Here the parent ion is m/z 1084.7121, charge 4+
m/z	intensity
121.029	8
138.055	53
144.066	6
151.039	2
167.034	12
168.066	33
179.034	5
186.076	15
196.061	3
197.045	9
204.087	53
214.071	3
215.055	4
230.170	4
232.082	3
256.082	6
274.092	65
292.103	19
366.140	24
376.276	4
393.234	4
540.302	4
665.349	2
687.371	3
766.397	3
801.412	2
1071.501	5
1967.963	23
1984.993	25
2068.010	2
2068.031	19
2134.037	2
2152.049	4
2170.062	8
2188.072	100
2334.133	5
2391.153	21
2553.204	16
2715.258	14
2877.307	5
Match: (+229.16)-YFFN(+2350.83)LSSMTC(+57.02)EK(+229.16)
Match probability: 0.90
Not ruled out: none close
Modified residues: a TMT 6/10/11-plex tag on the N-terminus, an N-glycan of composition HexNAc4Hex5Fuc1NeuAc2 on N4, carbamidomethylation on C10 and a TMT 6/10/11-plex tag on K12
Monoisotopic mass: 4334.8144 Da
Precursor mass error: +1.1 ppm
Intensity explained: 81%
Bond coverage: 8 of 11
Protein: Tissue factor pathway inhibitor 2 (TFPI2, P48307)
Organism: Homo sapiens
Stretches of unproven order: S6-M8, C10-E11
Peak annotations: 138.055 = HexNAc fragment oxonium; 144.066 = HexNAc fragment oxonium; 168.066 = HexNAc-2H2O oxonium; 186.076 = HexNAc-H2O oxonium; 204.087 = HexNAc oxonium; 230.170 = intact tag; 274.092 = NeuAc-H2O oxonium; 292.103 = NeuAc oxonium; 366.140 = HexHexNAc oxonium; 376.276 = y1; 393.234 = b1; 540.302 = b2; 665.349 = y3; 687.371 = b3; 766.397 = y4; 801.412 = b4; 1071.501 = y7; 1984.993 = Y0; 2188.072 = Y1; 2334.133 = Y1+Fuc; 2391.153 = Y2; 2553.204 = Y3; 2715.258 = Y4; 2877.307 = Y5

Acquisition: The sample analysed here came from Homo sapiens. Digestion was done with trypsin. Acquisition was done on Q Exactive. Fragments with a clear isotope pattern were recalculated as singly charged ions.